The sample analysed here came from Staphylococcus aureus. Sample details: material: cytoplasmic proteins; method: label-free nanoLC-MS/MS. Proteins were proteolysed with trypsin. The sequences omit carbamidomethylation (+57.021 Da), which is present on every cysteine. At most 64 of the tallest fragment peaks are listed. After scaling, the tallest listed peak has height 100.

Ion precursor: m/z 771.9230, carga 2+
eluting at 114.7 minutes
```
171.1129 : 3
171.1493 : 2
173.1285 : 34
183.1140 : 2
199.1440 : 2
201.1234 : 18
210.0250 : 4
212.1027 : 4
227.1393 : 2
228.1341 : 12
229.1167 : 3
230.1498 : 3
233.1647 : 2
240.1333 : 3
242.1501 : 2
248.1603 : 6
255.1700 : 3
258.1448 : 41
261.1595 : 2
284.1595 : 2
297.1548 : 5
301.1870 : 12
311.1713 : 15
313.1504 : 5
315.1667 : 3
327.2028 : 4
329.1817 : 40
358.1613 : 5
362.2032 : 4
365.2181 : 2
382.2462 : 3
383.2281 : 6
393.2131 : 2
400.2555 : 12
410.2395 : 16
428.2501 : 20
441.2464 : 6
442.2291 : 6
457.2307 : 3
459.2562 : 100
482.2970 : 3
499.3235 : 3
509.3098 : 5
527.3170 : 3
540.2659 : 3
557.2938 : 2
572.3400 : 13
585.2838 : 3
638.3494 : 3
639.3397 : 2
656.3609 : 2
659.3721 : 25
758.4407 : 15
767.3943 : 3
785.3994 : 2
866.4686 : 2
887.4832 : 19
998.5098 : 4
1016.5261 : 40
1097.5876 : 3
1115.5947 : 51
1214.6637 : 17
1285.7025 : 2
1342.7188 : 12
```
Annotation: {"y2": 248.1603, "y3": 362.2032, "y4": 459.2562, "y5": 572.3400, "y6": 659.3721, "y7": 758.4407, "y8": 887.4832, "y9": 1016.5261, "y10": 1115.5947, "y11": 1214.6637, "y12": 1285.7025, "y13": 1342.7188, "b2": 201.1234, "b3": 258.1448, "b4": 329.1817, "b5": 428.2501, "b6": 527.3170, "b7": 656.3609, "b8": 785.3994, "y4-H2O": 441.2464, "y4-NH3": 442.2291, "y9-H2O": 998.5098, "y10-H2O": 1097.5876, "b2-H2O": 183.1140, "b3-H2O": 240.1333, "b4-H2O": 311.1713, "b5-H2O": 410.2395, "b6-H2O": 509.3098, "b7-H2O": 638.3494, "b8-H2O": 767.3943, "b9-H2O": 866.4686, "a2": 173.1285, "a3": 230.1498, "a4": 301.1870, "a5": 400.2555, "a6": 499.3235, "internal LG": 171.1129, "internal VV-CO": 171.1493, "internal VV": 199.1440, "internal PN": 212.1027, "internal GAV": 228.1341, "internal VE": 229.1167, "internal LGA": 242.1501, "internal PNT": 313.1504, "internal GAVV": 327.2028, "internal VEE": 358.1613, "internal VVEE": 457.2307}
Candidate: SLGAVVEEVSLPNTK
Estimated confidence: firm, 99%
PTMs: none
Chemical formula: C67H115N17O24
Calculated mass: 1541.8301 Da
Matched intensity: 92%
Cleavages seen: 12 of 14
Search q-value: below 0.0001
Order not shown by the fragments: S1-L2, T14-K15